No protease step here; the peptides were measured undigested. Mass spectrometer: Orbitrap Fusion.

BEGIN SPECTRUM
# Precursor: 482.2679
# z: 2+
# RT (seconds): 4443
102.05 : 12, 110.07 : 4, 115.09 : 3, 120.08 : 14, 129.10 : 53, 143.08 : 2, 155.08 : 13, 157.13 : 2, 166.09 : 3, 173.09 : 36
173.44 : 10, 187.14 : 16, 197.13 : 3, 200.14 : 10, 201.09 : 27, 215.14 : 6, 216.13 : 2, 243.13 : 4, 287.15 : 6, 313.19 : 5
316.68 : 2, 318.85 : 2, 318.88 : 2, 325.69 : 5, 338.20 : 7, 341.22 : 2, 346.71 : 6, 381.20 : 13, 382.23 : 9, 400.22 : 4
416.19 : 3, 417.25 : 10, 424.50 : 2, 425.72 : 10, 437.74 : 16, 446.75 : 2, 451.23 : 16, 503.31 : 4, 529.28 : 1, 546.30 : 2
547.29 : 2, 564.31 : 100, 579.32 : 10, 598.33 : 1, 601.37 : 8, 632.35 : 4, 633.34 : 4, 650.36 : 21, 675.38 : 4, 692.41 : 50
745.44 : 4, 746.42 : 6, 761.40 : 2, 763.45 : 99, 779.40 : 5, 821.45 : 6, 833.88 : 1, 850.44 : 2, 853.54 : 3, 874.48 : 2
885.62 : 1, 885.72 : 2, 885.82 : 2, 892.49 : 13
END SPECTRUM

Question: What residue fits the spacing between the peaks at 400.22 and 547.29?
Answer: A gap of 147.07 fits phenylalanine (F), residue mass 147.07.

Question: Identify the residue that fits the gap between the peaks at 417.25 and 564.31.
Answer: Gap 147.06: phenylalanine (F), residue mass 147.07.

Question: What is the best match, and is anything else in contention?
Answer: AEAKFREI (confident)

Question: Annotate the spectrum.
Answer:
immonium E	102.05
immonium F	120.08
a2	173.09
internal AK	200.14
b2	201.09
y2-H2O	243.13
y5-NH3^2	338.20
y5^2	346.71
y6^2	382.23
b4	400.22
y3	417.25
y7-H2O^2	437.74
y7^2	446.75
internal AKFR	503.31
b5-H2O	529.28
y4-H2O	546.30
b5	547.29
y4	564.31
y5-NH3	675.38
y5	692.41
y6-H2O	745.44
y6-NH3	746.42
y6	763.45
y7-H2O	874.48
y7	892.49

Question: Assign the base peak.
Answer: m/z 564.31 = y4; the last 4 residues (FREI), charge 1+.

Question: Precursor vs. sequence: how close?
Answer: By calculation the m/z is 482.2665, which means an error of +2.8 ppm.

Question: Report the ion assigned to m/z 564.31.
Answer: That peak, m/z 564.31, is y4: the last 4 residues (FREI), charge 1+.

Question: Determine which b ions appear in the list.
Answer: b2, b4 and b5.